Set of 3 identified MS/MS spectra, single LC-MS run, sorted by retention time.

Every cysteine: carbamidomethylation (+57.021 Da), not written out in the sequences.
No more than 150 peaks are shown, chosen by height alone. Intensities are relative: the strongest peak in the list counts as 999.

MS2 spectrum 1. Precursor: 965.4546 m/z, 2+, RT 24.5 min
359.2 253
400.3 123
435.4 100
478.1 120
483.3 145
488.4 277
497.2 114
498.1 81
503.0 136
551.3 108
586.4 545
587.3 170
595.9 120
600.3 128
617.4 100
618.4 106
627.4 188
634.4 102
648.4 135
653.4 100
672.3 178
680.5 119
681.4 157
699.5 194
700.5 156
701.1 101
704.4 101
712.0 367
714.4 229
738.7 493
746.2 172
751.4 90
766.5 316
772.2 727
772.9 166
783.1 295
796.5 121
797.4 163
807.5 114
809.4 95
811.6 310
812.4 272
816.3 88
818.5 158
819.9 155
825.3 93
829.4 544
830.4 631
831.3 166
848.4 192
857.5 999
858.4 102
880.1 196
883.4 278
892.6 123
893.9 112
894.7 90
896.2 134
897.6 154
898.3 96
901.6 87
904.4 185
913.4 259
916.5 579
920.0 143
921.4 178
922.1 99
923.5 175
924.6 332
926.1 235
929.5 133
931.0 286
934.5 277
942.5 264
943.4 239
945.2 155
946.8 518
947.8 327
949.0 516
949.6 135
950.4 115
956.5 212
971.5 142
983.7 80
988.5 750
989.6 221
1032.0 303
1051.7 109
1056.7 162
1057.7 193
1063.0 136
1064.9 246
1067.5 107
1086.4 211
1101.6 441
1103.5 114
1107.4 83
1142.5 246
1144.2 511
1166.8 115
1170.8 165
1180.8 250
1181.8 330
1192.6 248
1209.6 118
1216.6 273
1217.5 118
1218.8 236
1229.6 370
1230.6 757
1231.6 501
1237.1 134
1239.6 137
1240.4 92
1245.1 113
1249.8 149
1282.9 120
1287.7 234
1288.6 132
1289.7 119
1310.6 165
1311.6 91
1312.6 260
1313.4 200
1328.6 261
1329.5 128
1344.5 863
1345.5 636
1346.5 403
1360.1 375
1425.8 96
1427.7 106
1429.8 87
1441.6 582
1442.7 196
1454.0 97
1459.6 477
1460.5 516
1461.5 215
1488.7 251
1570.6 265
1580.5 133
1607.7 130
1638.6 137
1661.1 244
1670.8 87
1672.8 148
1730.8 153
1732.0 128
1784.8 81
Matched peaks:
681.4  y5
825.3  y7 +SG
988.5  y8 +Y
1101.6  y9 +I
551.3  y9 2+
1216.6  y10 +D
1287.7  y11 +A
1344.5  y12 +G
1459.6  y13 +N[+0.9840]
830.4  y15 2+ +SL
1730.8  y16 +A
586.4  b6
714.4  b8 +GA
829.4  b9 +D
942.5  b10 +I
1192.6  b12 +YS
1670.8  b16
924.6  b10-H2O
956.5  precursor-H2O 2+
587.3  b6 iso1
989.6  y8 iso1
1217.5  y10 iso1
1288.6  y11 iso1
1345.5  y12 iso1
1460.5  y13 iso1
Top hit: AKASLN[+0.9840]GADIYSGCCTLK
How sure: secure
Precursor error: -1.3 ppm; Source protein: Heterogeneous nuclear ribonucleoprotein L (Hnrnpl, F1LQ48); Residues the ladder does not order: A1-K2, S4-L5, C14-T16, L17-K18

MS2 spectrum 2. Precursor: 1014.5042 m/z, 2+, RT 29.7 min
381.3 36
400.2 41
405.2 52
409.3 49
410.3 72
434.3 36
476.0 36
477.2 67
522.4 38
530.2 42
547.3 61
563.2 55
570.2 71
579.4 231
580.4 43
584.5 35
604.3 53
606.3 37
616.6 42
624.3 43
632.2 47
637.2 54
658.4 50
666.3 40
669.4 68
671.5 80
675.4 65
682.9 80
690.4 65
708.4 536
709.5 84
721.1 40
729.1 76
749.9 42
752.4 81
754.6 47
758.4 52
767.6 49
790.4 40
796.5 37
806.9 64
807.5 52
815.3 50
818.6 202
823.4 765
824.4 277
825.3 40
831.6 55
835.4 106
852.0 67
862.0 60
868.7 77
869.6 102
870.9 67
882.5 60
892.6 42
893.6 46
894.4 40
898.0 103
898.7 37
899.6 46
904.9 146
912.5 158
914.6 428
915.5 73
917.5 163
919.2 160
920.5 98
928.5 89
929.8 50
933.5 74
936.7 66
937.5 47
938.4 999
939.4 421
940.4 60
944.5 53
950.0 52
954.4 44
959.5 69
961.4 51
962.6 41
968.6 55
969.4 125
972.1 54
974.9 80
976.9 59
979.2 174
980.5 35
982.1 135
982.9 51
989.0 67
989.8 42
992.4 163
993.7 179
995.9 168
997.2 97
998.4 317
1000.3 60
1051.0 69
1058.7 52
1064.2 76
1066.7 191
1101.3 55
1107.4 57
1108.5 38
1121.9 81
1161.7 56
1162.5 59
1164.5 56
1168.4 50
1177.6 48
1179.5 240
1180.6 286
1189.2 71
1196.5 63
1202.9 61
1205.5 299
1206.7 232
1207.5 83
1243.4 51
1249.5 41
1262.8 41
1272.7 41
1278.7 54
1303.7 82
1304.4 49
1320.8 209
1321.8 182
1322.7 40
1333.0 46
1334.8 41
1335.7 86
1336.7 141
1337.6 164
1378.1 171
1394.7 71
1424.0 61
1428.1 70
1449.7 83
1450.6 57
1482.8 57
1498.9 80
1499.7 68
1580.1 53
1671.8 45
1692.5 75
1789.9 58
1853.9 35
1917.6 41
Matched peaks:
409.3  y3 +AYR
522.4  y4 +I
579.4  y5 +G
708.4  y6 +E
823.4  y7 +D
938.4  y8 +N[+0.9840]
1066.7  y9 +K
1179.5  y10 +L
1278.7  y11 +V
1335.7  y12 +G
1498.9  y13 +Y
914.6  y16 2+ +SQN
530.2  b5
1205.5  b11
1320.8  b12 +D
1449.7  b13 +E
1853.9  b17
690.4  y6-H2O
920.5  y8-H2O
1161.7  y10-H2O
675.4  b6-H2O
944.5  b9-H2O
1303.7  b12-NH3
580.4  y5 iso1
709.5  y6 iso1
824.4  y7 iso1
939.4  y8 iso1
1206.7  b11 iso1
1321.8  b12 iso1
1450.6  b13 iso1
1499.7  y13 iso1
Top hit: SLSQNYGVLKN[+0.9840]DEGIAYR
How sure: secure
Precursor error: -1.1 ppm; Residues the ladder does not order: S1-L2, S3-N5, A16-Y17

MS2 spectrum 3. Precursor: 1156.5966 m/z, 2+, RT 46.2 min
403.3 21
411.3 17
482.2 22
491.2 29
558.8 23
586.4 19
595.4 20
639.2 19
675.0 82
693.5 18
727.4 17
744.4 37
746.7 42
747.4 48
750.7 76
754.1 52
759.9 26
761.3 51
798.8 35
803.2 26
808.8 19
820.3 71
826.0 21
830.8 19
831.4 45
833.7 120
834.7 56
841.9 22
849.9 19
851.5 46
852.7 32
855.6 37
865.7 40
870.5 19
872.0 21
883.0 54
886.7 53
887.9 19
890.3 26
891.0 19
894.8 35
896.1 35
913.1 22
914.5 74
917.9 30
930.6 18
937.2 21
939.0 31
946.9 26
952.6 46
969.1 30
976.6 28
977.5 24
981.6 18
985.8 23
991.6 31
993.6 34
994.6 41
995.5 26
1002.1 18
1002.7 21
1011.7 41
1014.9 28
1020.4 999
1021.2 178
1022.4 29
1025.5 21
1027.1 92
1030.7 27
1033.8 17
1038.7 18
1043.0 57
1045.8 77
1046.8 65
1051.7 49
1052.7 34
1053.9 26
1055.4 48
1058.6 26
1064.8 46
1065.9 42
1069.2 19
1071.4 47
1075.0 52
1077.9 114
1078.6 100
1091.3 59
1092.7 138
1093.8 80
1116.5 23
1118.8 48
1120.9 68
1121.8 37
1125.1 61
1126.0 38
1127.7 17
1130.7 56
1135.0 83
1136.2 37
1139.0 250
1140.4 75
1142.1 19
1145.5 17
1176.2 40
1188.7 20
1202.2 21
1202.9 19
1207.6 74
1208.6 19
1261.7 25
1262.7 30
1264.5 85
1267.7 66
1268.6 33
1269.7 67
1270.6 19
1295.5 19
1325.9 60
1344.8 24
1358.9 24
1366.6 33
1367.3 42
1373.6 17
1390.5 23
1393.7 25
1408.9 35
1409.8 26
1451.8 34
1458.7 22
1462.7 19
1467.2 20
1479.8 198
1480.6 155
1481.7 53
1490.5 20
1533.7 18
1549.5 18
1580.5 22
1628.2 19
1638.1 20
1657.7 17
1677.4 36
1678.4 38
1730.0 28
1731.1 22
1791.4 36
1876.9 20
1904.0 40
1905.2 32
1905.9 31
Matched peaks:
833.7  y7
1045.8  y9 +VL
1638.1  y14
1020.4  y19 2+
1077.9  y20 2+ +N[+0.9840]
831.4  b9
1267.7  b13
1366.6  b14 +V
1479.8  b15 +L
1904.0  b19
675.0  b14-H2O 2+ or b8
834.7  y7 iso1
1046.8  y9 iso1
1268.6  b13 iso1
1480.6  b15 iso1
Top hit: ASN[+0.9840]TGAGDRFSSDVLPTLLVYK
How sure: probable
Precursor error: +3.9 ppm; Source protein: Phosducin (Pdc, P20942); Residues the ladder does not order: A1-S2, T4-D8, F10-D13, P16-L19, V20-K22

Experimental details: Taxon: Rattus norvegicus. Proteins were proteolysed with trypsin. Which instrument? LTQ Orbitrap Velos. Low-resolution MS/MS; allow 0.5 m/z on fragment masses.